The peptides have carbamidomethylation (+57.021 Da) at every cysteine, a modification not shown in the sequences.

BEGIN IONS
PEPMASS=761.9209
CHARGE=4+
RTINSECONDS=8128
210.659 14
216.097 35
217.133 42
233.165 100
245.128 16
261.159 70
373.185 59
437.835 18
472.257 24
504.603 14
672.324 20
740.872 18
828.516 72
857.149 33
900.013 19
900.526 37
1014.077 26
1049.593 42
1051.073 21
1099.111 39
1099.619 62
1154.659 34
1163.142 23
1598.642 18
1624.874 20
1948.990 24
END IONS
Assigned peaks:
a2 233.17
y7 828.52
b2 261.16
y20^2 isotope 1099.62
internal QPF 373.19
y19^2 1049.59
internal PF-28 217.13
y20^2 1099.11
internal SQ 216.10
y21-17^2 1154.66
y23^3 857.15
y18^2 1014.08
internal PFQV 472.26
y21^2 1163.14
y16^2 900.01
internal PF 245.13
Sequence: FLSQPFQVAEVFTGHMGKLVPLKETIK (very likely)
Modifications: none
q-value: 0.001
Protein: ATP synthase F(1) complex subunit beta, mitochondrial (ATP5F1B, P06576)
Organism: Homo sapiens
Order not fixed by the main ion series: F1-L2, S3-Q4, P5-F6, E10-V11, F12-V20, P21-K27

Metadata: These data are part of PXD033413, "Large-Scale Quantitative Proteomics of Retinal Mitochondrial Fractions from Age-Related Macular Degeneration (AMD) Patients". Origin (species): Homo sapiens. Sample details: material: retinal pigment epithelium, organelle-enriched fraction; clinical group: no AMD (Minnesota Grading System stage 1). Peptides were produced with trypsin as the protease. Spectra from Orbitrap Fusion Lumos.